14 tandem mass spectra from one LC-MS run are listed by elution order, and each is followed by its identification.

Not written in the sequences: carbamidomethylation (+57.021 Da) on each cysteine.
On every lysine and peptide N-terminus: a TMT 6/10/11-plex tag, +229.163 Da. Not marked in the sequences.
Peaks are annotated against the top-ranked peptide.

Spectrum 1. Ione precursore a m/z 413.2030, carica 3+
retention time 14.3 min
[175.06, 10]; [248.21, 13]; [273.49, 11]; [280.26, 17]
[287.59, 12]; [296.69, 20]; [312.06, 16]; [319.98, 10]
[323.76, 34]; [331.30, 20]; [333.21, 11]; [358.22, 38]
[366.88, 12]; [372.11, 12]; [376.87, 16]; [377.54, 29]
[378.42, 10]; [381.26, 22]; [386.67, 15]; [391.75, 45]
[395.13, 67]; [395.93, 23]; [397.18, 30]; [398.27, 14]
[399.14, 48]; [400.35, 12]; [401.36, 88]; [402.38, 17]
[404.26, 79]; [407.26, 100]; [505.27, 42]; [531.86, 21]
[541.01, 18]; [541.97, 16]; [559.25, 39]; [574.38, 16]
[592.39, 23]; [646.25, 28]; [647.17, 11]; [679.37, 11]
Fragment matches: 175.06 is y1 | 312.06 is y2 | 399.14 is y3 | 559.25 is y4 | 280.26 is y4²⁺ | 646.25 is y5 | 323.76 is y5²⁺ | 358.22 is b1 | 505.27 is b2 | 592.39 is b3 | 679.37 is b4 | 331.30 is b4-H2O²⁺ | 407.26 is prec-H2O³⁺ | 647.17 is y5 iso1
Peptide call: QFSSCSHR, probability 99%
Bond coverage: 7 of 7 | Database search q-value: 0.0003 | Precursor neutral mass: 1236.587 Da

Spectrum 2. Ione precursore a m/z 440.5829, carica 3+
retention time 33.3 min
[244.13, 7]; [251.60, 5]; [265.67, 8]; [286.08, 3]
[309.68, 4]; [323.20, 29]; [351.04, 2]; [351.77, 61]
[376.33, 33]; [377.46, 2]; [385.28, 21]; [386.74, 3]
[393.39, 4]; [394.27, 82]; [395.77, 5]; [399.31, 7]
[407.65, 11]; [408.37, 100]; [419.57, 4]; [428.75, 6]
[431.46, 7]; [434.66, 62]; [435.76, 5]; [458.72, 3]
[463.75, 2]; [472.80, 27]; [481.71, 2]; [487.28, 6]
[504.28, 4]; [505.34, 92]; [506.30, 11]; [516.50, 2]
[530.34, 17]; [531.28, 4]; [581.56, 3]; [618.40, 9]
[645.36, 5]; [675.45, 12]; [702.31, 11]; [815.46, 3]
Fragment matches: 376.33 is y1 | 505.34 is y2 | 618.40 is y3 | 675.45 is y4 | 395.77 is y5²⁺ | 393.39 is b1 | 530.34 is b2 | 265.67 is b2²⁺ | 645.36 is b3 | 323.20 is b3²⁺ | 702.31 is b4 | 351.77 is b4²⁺ | 815.46 is b5 | 408.37 is b5²⁺ | 472.80 is b6²⁺ | 487.28 is y2-H2O | 434.66 is prec-H2O³⁺ | 377.46 is y1 iso1 | 506.30 is y2 iso1 | 531.28 is b2 iso1
Peptide call: YHDGIEK, probability 99%
Bond coverage: 6 of 6 | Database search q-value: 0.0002 | Source protein: Kinetochore protein Nuf2 (NUF2, Q9BZD4) | Precursor neutral mass: 1318.727 Da

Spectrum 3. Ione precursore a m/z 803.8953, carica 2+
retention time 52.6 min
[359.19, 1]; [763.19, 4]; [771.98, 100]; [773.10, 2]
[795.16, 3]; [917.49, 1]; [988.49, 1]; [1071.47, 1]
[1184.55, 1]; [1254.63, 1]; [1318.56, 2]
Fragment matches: 988.49 is y8 | 359.19 is b1 | 1318.56 is b9 | 795.16 is prec-H2O²⁺
Peptide call: ELM[+15.9949]AWNQAENR, probability 90%
Bond coverage: 3 of 10 | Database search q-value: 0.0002 | Source protein: Small ribosomal subunit protein mS26 (MRPS26, Q9BYN8) | Precursor neutral mass: 1605.776 Da

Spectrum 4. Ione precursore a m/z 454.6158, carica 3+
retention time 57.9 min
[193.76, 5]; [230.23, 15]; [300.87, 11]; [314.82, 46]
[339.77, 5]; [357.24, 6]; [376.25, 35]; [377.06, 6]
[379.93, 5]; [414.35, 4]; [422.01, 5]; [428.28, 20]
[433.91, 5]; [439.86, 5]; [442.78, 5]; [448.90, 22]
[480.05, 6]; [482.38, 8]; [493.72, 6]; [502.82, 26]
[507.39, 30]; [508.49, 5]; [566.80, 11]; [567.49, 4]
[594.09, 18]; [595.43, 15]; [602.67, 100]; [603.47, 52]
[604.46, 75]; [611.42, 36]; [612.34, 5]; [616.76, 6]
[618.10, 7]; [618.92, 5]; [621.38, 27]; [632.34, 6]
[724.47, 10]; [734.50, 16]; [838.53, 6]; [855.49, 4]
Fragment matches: 376.25 is y1 | 507.39 is y2 | 621.38 is y3 | 734.50 is y4 | 193.76 is b1²⁺ | 314.82 is b3²⁺ | 855.49 is b5 | 428.28 is b5²⁺ | 493.72 is b6²⁺ | 482.38 is b2-NH3 | 611.42 is b3-NH3 | 724.47 is b4-NH3 | 838.53 is b5-NH3 | 448.90 is prec-H2O³⁺ | 377.06 is y1 iso1 | 508.49 is y2 iso1 | 612.34 is b3-NH3 iso1
Peptide call: RLEINMK, probability 99%
Bond coverage: 5 of 6 | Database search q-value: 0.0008 | Source protein: Mixed lineage kinase domain-like protein (MLKL, Q8NB16) | Precursor neutral mass: 1360.826 Da

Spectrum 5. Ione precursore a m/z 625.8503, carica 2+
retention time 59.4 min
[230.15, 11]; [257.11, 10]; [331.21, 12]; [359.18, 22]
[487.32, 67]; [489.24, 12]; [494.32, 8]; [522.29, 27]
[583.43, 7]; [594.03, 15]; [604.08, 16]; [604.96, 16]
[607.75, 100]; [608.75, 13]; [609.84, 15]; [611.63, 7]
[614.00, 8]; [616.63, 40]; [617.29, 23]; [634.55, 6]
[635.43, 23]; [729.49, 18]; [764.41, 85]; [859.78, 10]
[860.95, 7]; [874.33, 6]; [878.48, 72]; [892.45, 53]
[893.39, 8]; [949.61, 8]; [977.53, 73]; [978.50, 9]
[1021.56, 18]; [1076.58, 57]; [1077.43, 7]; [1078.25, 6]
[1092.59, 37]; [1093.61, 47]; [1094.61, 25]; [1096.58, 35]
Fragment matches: 487.32 is y4 | 729.49 is y6 | 892.45 is y7 | 359.18 is b1 | 522.29 is b2 | 635.43 is b3 | 764.41 is b4 | 878.48 is b5 | 977.53 is b6 | 1076.58 is b7 | 257.11 is y2-NH3 | 331.21 is a1 | 494.32 is a2 | 949.61 is a6 | 616.63 is prec-H2O²⁺ | 893.39 is y7 iso1 | 978.50 is b6 iso1 | 1077.43 is b7 iso1
Peptide call: EYIENVVR, probability 99%
Bond coverage: 7 of 7 | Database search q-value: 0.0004 | Source protein: Sterile alpha motif domain-containing protein 9 (SAMD9, Q5K651) | Precursor neutral mass: 1249.686 Da

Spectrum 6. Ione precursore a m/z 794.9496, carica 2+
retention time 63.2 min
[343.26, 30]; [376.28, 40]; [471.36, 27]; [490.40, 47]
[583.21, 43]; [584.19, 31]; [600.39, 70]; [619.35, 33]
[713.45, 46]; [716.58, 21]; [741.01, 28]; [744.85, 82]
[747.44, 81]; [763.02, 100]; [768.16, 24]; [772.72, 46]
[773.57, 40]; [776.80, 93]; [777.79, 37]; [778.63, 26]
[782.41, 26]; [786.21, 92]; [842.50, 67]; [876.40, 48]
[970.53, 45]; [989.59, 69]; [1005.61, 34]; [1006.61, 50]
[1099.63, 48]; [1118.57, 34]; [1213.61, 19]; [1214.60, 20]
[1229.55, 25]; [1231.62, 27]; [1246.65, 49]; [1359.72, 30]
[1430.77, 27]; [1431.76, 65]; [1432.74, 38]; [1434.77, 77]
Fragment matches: 376.28 is y1 | 490.40 is y2 | 619.35 is y3 | 747.44 is y4 | 876.40 is y5 | 989.59 is y6 | 1118.57 is y7 | 1246.65 is y8 | 343.26 is b1 | 471.36 is b2 | 600.39 is b3 | 713.45 is b4 | 842.50 is b5 | 970.53 is b6 | 1099.63 is b7 | 1213.61 is b8 | 1229.55 is y8-NH3 | 786.21 is prec-H2O²⁺
Peptide call: LQELEQENK, probability 99%
Bond coverage: 8 of 8 | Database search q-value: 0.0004 | Source protein: A-kinase anchor protein 9 (AKAP9, Q99996) | Precursor neutral mass: 1587.885 Da

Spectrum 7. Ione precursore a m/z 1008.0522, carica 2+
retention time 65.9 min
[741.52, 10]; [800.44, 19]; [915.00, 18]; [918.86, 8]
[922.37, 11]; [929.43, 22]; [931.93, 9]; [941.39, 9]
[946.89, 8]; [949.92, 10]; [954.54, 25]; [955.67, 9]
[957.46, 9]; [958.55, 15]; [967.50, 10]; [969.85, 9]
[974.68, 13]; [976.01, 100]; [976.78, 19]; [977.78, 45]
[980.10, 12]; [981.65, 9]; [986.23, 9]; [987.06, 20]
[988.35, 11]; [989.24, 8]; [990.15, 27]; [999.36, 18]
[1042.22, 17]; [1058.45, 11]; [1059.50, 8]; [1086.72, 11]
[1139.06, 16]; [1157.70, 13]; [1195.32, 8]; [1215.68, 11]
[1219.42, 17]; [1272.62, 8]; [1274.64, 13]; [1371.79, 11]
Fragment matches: 800.44 is y8 | 929.43 is y9 | 1058.45 is y10 | 1274.64 is y12 | 741.52 is b4 | 957.46 is b6 | 1086.72 is b7 | 1215.68 is b8 | 1272.62 is b9 | 1371.79 is b10 | 1059.50 is y10 iso1
Peptide call: IRLESEEEGVPSTAIR, probability 90%
Bond coverage: 6 of 15 | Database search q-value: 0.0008 | Source protein: Cyclin-dependent kinase 1 (CDK1, P06493) | Precursor neutral mass: 2014.090 Da

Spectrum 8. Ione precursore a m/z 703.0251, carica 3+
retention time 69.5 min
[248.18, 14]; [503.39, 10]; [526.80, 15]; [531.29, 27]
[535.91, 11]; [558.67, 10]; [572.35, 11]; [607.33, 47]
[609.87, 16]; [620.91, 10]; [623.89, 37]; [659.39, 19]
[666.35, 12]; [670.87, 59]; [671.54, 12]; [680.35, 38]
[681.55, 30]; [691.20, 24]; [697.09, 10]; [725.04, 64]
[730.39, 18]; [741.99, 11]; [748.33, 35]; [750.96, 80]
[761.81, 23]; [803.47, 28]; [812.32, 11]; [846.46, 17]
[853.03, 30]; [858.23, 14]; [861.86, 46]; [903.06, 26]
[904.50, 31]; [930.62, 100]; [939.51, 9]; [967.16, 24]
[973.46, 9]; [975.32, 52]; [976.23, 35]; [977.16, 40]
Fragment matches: 531.29 is y4 | 659.39 is y5 | 730.39 is y6 | 858.23 is y7 | 973.46 is y8 | 572.35 is b4 | 904.50 is b7 | 503.39 is b8²⁺ | 725.04 is b12²⁺ | 846.46 is b14²⁺ | 903.06 is b15²⁺ | 967.16 is b16²⁺ | 680.35 is b11-H2O²⁺ | 697.09 is prec-H2O³⁺
Peptide call: ASLAQGFTEDQAQDIQR, probability 90%
Bond coverage: 11 of 16 | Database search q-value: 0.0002 | Source protein: Fanconi anemia group G protein (FANCG, O15287) | Precursor neutral mass: 2106.053 Da

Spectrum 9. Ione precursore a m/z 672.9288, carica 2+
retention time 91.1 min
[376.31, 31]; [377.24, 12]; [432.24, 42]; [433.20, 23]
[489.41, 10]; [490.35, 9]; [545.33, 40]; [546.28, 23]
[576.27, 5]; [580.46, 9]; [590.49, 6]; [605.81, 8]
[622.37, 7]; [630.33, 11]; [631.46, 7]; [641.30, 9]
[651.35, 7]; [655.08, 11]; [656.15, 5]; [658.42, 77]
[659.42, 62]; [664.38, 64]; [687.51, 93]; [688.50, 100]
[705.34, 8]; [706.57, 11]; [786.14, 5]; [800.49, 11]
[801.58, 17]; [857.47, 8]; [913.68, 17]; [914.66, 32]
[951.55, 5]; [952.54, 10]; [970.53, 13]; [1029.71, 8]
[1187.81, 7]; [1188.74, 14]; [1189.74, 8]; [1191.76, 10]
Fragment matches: 376.31 is y1 | 489.41 is y2 | 590.49 is y3 | 687.51 is y4 | 800.49 is y5 | 913.68 is y6 | 432.24 is b2 | 545.33 is b3 | 658.42 is b4 | 951.55 is b7-H2O | 664.38 is prec-H2O²⁺
Peptide call: SDLIPTIK, probability 99%
Bond coverage: 6 of 7 | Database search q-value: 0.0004 | Source protein: DNA replication complex GINS protein PSF1 (GINS1, Q14691) | Precursor neutral mass: 1343.843 Da

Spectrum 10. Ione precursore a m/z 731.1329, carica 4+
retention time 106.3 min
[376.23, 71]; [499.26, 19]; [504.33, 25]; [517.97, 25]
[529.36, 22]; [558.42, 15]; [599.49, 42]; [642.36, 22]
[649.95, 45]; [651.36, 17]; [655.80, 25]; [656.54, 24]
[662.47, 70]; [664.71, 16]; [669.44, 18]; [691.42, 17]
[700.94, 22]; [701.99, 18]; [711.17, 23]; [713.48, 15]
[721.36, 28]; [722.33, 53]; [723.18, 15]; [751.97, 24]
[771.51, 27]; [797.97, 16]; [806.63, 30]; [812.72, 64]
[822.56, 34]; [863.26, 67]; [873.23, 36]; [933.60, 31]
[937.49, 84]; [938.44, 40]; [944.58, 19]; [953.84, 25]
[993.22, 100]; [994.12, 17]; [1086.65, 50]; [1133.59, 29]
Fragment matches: 376.23 is y1 | 504.33 is y2 | 651.36 is y3 | 722.33 is y4 | 499.26 is y6²⁺ | 655.80 is y9²⁺ | 812.72 is y12²⁺ | 944.58 is y14²⁺ | 993.22 is y15²⁺ | 558.42 is b4 | 721.36 is b5 | 822.56 is b6 | 937.49 is b7 | 649.95 is b10²⁺ | 806.63 is b13²⁺ | 669.44 is b11-H2O²⁺ | 599.49 is y8²⁺ or b9²⁺ | 863.26 is y13²⁺ or b14²⁺ | 723.18 is y4 iso1 | 938.44 is b7 iso1
Peptide call: AVTGYTDPYTGQQISLFQAM[+15.9949]QK, probability 99%
Bond coverage: 12 of 21 | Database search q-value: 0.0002 | Source protein: Epiplakin (EPPK1, P58107) | Precursor neutral mass: 2920.502 Da

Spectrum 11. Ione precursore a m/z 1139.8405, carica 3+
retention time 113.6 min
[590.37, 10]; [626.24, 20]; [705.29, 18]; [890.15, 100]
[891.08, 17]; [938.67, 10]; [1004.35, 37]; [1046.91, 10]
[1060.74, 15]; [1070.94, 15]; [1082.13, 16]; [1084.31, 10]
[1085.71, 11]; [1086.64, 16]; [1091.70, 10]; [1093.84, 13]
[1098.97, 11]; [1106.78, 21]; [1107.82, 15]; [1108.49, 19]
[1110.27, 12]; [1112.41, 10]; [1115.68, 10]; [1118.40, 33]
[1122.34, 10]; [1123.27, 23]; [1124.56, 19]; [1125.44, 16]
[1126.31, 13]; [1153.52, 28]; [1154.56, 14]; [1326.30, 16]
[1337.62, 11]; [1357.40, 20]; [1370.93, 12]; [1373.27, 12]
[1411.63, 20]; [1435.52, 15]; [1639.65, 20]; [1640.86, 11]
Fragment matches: 1153.52 is y9 | 890.15 is y14²⁺ | 1004.35 is y16²⁺ | 1118.40 is y18²⁺ | 1357.40 is y22²⁺ | 590.37 is b3 | 705.29 is b4 | 1411.63 is b10 | 1639.65 is b12 | 1370.93 is b21²⁺ | 1435.52 is b22²⁺ | 1108.49 is b7-NH3 | 1154.56 is y9 iso1
Peptide call: MNDDWAYGNDIDARPWDFQAEECTLR, probability 90%
Bond coverage: 8 of 25 | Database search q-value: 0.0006 | Source protein: Striatin-interacting protein 2 (STRIP2, Q9ULQ0) | Precursor neutral mass: 3416.500 Da

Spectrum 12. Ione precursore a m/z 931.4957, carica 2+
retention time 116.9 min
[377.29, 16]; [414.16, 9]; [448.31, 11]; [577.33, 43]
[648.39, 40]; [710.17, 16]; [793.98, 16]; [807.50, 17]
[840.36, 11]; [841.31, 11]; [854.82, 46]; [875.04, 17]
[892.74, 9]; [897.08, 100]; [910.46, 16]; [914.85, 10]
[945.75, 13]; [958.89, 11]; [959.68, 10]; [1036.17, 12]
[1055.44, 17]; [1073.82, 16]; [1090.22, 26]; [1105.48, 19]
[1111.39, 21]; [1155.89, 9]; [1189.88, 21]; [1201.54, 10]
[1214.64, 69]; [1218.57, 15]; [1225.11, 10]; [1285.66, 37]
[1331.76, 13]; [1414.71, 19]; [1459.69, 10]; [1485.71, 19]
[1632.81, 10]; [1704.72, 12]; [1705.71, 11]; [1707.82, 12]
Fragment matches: 1214.64 is y10 | 1285.66 is y11 | 1414.71 is y12 | 1485.71 is y13 | 377.29 is b1 | 448.31 is b2 | 577.33 is b3 | 648.39 is b4 | 1105.48 is b8 | 1218.57 is b9 | 1331.76 is b10 | 1459.69 is b11
Peptide call: FAEAPSCLIIQMPR, probability 99%
Bond coverage: 8 of 13 | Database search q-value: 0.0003 | Source protein: Ubiquitin carboxyl-terminal hydrolase CYLD (CYLD, Q9NQC7) | Precursor neutral mass: 1860.977 Da

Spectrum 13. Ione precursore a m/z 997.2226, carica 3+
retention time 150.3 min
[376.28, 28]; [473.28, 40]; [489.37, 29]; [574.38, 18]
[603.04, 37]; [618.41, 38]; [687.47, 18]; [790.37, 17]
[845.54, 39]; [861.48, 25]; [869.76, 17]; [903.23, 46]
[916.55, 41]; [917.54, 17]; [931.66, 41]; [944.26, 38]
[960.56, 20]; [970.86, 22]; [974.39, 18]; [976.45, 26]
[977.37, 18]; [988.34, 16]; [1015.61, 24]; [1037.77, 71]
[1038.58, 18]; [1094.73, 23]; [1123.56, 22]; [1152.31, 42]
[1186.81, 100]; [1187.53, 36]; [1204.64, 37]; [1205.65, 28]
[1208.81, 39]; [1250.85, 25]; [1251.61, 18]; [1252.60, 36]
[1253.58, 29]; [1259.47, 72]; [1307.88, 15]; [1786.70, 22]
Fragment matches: 376.28 is y1 | 473.28 is y2 | 574.38 is y3 | 687.47 is y4 | 916.55 is y6 | 845.54 is b10²⁺ | 903.23 is b11²⁺ | 1037.77 is b14²⁺ | 1094.73 is b15²⁺ | 1152.31 is b16²⁺ | 1208.81 is b17²⁺ | 1259.47 is b18²⁺ | 1307.88 is b19²⁺ | 931.66 is y14²⁺ or b12²⁺ | 988.34 is y15²⁺ or b13²⁺ | 1015.61 is y7 or b5 | 917.54 is y6 iso1
Peptide call: KLIDSLEWMDDGLVNDITPK, probability 99%
Bond coverage: 8 of 19 | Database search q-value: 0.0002 | Source protein: Fatty acyl-CoA reductase 1 (FAR1, Q8WVX9) | Precursor neutral mass: 2988.646 Da

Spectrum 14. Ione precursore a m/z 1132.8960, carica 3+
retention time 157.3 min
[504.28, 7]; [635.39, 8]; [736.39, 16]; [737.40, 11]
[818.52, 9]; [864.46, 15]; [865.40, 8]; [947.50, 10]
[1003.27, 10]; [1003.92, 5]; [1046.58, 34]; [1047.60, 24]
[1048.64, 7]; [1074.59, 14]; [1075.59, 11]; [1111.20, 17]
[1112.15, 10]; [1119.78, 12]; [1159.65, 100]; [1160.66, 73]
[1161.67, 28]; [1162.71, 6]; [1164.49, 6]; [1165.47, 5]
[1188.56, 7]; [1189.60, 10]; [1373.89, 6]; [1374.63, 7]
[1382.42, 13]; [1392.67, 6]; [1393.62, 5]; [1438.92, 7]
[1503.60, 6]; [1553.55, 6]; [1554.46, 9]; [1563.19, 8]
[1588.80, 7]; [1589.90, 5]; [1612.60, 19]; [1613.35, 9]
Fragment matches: 504.28 is y4 | 635.39 is y5 | 736.39 is y6 | 864.46 is y7 | 1074.59 is y9 | 1188.56 is y10 | 1392.67 is y12 | 1119.78 is y20²⁺ | 1382.42 is y25²⁺ | 818.52 is b6 | 947.50 is b7 | 1046.58 is b8 | 1159.65 is b9 | 1003.27 is b17²⁺ | 1374.63 is y12-H2O | 865.40 is y7 iso1 | 1047.60 is b8 iso1 | 1075.59 is y9 iso1 | 1160.66 is b9 iso1 | 1393.62 is y12 iso1
Peptide call: AFADALEVIPM[+15.9949]ALSENSGM[+15.9949]NPIQTMTEVR, probability 90%
Bond coverage: 12 of 28 | Source protein: T-complex protein 1 subunit epsilon (CCT5, P48643) | Precursor neutral mass: 3395.666 Da

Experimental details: The sample comes from Homo sapiens. Experimental condition: fraction: 17. Digestion: trypsin. MS instrument: Orbitrap Fusion Lumos | fragmentation: CID. Fragment masses are of low resolution, good to about 0.5 m/z.